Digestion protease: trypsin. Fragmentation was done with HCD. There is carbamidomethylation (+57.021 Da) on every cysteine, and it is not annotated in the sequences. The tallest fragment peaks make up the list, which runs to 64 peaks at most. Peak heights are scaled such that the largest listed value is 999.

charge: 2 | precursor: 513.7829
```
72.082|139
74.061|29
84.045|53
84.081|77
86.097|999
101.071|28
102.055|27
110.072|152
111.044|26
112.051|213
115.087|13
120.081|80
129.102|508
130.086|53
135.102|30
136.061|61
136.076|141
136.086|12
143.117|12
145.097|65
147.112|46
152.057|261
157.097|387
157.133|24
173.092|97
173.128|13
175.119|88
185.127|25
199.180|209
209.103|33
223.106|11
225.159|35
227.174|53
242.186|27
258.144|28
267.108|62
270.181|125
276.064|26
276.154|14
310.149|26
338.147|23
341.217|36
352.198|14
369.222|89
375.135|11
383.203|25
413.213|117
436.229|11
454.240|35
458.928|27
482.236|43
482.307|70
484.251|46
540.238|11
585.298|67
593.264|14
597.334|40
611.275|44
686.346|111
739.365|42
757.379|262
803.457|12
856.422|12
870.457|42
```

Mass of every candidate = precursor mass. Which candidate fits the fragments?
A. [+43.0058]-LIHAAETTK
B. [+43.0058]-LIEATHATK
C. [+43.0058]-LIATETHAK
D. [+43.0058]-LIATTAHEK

The answer is D, [+43.0058]-LIATTAHEK.

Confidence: 0.99
Assignments: 74.061 immonium T, 84.045 immonium E-H2O, 84.081 immonium K-NH3, 86.097 immonium L/I, 102.055 immonium E, 110.072 immonium H, 129.102 a1, 130.086 y1-NH3, 145.097 int AT-CO, 147.112 y1, 157.097 b1, 157.133 int IA-CO, 173.092 int AT, 185.127 int IA, 209.103 int AH, 242.186 a2, 258.144 y2-H2O, 267.108 int HE, 270.181 b2, 276.154 y2, 310.149 int TAH, 338.147 int AHE, 341.217 b3, 413.213 y3, 484.251 y4, 585.298 y5, 686.346 y6, 739.365 y7-H2O, 757.379 y7